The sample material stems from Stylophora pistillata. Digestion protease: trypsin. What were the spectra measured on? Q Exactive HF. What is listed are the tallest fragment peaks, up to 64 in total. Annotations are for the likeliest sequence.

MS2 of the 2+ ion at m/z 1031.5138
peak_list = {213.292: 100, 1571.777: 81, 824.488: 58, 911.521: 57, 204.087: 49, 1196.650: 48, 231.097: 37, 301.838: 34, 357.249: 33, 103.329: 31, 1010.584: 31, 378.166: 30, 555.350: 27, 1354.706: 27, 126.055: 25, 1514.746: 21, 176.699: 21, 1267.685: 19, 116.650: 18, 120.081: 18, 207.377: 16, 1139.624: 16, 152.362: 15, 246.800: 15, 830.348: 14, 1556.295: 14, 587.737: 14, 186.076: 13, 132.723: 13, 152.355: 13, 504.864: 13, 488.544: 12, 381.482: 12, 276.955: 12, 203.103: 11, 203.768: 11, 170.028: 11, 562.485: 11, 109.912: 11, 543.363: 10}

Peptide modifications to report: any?
Yes, carbamidomethylation on C6.

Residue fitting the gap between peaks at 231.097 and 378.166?
The interval measures 147.069 and matches phenylalanine (F), residue mass 147.068.

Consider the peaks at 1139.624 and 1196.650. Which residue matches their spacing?
The gap equals 57.026 and corresponds to glycine (G), which has a residue mass of 57.021.

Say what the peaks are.
357.249 [y3]; 555.350 [y5]; 824.488 [y8]; 911.521 [y9]; 1010.584 [y10]; 1139.624 [y11]; 1196.650 [y12]; 1267.685 [y13]; 1354.706 [y14]; 1514.746 [y15]; 1571.777 [y16]; 231.097 [b2]; 378.166 [b3]; 203.103 [a2]; 120.081 [imm. F]

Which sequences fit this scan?
TEFLGC(+57.02)SAGEVSPTAPTPLK (99%)